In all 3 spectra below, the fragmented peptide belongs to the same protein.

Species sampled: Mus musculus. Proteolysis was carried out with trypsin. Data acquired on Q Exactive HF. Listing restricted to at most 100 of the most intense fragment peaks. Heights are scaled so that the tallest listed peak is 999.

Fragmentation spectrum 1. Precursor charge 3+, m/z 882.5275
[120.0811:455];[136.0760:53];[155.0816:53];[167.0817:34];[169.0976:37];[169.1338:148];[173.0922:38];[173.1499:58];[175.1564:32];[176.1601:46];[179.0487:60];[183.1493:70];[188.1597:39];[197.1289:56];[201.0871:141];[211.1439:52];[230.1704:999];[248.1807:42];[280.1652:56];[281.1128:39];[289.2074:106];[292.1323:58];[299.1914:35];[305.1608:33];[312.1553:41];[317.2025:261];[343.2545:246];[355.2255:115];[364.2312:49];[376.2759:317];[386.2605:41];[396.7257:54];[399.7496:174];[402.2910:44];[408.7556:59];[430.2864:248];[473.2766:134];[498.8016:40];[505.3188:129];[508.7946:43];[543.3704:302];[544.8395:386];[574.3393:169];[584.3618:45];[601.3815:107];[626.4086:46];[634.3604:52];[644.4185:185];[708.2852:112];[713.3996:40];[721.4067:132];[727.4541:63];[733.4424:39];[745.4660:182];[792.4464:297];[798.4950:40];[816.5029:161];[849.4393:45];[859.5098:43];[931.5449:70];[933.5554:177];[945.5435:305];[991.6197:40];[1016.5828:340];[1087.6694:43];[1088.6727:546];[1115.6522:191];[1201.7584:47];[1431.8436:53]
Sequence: [+229.1629]-SLLTTAEAVVTEIPK[+229.1629]EEK[+229.1629] - confident, 99%
What each peak is:
155.0816,internal-TA-H2O
173.0922,internal-TA
183.1493,internal-IP-CO
201.0871,internal-AE
211.1439,internal-IP
230.1704,whole tag
289.2074,a1
317.2025,b1
376.2759,y1
402.2910,a2
430.2864,b2
505.3188,y2
543.3704,b3
544.8395,y5++
584.3618,internal-PK[+229.1629]E
601.3815,y6++
626.4086,b4-H2O
634.3604,y3
644.4185,b4
713.3996,internal-PK[+229.1629]EE
727.4541,b5-H2O
745.4660,b5
798.4950,b6-H2O
816.5029,b6
945.5435,b7
991.6197,y4
1016.5828,b8
1088.6727,y5
1115.6522,b9
1201.7584,y6
1431.8436,y8

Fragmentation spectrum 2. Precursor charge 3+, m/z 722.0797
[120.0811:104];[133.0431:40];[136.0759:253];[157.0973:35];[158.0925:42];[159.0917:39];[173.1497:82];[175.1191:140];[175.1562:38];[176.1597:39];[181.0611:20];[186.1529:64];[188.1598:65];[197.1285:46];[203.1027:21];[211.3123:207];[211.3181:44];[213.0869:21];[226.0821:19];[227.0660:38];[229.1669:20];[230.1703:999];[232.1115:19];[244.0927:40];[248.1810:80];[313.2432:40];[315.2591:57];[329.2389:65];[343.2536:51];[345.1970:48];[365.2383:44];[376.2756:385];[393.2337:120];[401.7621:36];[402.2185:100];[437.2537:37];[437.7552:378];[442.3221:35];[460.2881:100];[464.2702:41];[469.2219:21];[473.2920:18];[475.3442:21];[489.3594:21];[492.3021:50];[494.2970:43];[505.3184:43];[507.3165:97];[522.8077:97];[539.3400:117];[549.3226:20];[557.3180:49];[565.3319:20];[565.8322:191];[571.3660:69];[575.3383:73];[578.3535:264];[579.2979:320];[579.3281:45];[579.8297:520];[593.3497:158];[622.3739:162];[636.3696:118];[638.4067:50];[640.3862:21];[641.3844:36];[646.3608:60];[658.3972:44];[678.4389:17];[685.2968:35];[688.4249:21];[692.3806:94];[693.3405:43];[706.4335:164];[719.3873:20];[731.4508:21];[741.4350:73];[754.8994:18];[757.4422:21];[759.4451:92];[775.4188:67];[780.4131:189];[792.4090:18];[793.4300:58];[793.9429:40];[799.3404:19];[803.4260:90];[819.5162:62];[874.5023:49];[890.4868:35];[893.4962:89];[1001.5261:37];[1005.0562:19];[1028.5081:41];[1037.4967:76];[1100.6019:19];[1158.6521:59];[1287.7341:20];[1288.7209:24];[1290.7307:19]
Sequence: [+229.1629]-GDK[+229.1629]DIGNIISDAMK[+229.1629] - confident, 99%
What each peak is:
230.1703,whole tag
376.2756,y1
402.2185,b2
437.7552,b4++
494.2970,b5++
507.3165,y2
522.8077,b6++
578.3535,y3
579.8297,b7++
636.3696,b8++
780.4131,y5
793.9429,b11++
874.5023,b4
893.4962,y6
1158.6521,b7
1290.7307,y10

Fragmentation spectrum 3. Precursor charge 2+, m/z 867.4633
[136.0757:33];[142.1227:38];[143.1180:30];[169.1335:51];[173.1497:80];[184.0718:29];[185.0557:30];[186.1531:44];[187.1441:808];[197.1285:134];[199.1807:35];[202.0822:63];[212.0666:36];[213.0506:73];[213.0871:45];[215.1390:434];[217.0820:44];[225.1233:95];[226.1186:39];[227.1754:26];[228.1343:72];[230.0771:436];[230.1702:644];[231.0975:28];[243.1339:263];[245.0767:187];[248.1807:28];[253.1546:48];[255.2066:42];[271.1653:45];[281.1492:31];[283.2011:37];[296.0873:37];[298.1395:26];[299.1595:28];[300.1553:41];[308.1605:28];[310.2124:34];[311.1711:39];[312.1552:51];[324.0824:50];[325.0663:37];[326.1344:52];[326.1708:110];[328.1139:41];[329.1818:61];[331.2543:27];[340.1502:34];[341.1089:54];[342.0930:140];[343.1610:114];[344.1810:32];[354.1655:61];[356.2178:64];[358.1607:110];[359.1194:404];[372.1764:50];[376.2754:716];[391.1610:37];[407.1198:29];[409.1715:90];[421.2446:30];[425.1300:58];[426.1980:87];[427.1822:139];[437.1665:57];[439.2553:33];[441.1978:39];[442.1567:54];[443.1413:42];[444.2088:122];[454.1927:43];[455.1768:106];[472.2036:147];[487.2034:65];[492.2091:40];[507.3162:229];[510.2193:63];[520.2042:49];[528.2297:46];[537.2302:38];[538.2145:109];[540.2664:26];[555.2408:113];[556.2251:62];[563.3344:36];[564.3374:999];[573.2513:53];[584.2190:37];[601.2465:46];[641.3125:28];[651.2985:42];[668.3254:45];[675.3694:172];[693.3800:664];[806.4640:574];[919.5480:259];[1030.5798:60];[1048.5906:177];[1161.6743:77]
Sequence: TLNDELEIIEGMK[+229.1629] - confident, 99%
What each peak is:
187.1441,a2
197.1285,b2-H2O
199.1807,internal-II-CO
202.0822,internal-ND-CO
215.1390,b2
217.0820,internal-DE-CO
225.1233,internal-EL-H2O
227.1754,internal-II
228.1343,internal-LN
230.0771,internal-ND
230.1702,whole tag
243.1339,internal-EL
245.0767,internal-DE
300.1553,internal-IEG
311.1711,b3-H2O
312.1552,b3-NH3
329.1818,b3
340.1502,internal-DEL-H2O
341.1089,internal-NDE-H2O
343.1610,internal-LND
354.1655,internal-ELE-H2O
356.2178,internal-LEI
358.1607,internal-DEL
359.1194,internal-NDE
372.1764,internal-ELE
376.2754,y1
426.1980,b4-H2O
427.1822,b4-NH3
444.2088,b4
472.2036,internal-LNDE
487.2034,internal-DELE
507.3162,y2
555.2408,b5-H2O
556.2251,b5-NH3
564.3374,y3
573.2513,b5
668.3254,b6-H2O
675.3694,y4-H2O
693.3800,y4
806.4640,y5
919.5480,y6
1030.5798,y7-H2O
1048.5906,y7
1161.6743,y8

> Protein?
60 kDa heat shock protein, mitochondrial (Hspd1, P63038).

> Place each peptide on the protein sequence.
GDKDIGNIISDAMK (178-191), TLNDELEIIEGMK (206-218), SLLTTAEAVVTEIPKEEK (537-554).

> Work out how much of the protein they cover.
45 out of 573 residues (8%).